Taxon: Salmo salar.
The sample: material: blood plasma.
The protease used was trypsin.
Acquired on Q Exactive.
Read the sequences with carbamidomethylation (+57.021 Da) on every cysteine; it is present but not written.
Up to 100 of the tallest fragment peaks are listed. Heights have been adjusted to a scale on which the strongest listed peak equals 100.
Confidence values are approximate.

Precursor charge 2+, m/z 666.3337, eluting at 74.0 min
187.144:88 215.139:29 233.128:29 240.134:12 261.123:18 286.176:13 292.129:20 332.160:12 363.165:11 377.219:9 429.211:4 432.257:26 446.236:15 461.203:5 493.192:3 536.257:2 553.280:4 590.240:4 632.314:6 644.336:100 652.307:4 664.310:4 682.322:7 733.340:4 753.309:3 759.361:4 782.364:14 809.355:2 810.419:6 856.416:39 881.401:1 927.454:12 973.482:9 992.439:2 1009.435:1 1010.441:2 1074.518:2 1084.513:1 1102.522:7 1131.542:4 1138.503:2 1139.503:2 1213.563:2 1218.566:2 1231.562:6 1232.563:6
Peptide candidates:
1. LSGFAPDPDSLGR [0.99]
Calculated mass: 1330.6517 Da
Error: +0.8 ppm
Bonds covered: 8 of 12
Measured neutral mass: 1330.653 Da
Cleavage: one end was not made by the enzyme
Residues the ladder does not order: P8-D9, S10-R13
Identified fragments:
240.13 → b3-H2O
292.13 → int SGF
363.17 → int SGFA
432.26 → y4
644.34 → y6
759.36 → y7
856.42 → y8
927.45 → y9
1074.52 → y10
1131.54 → y11
1218.57 → y12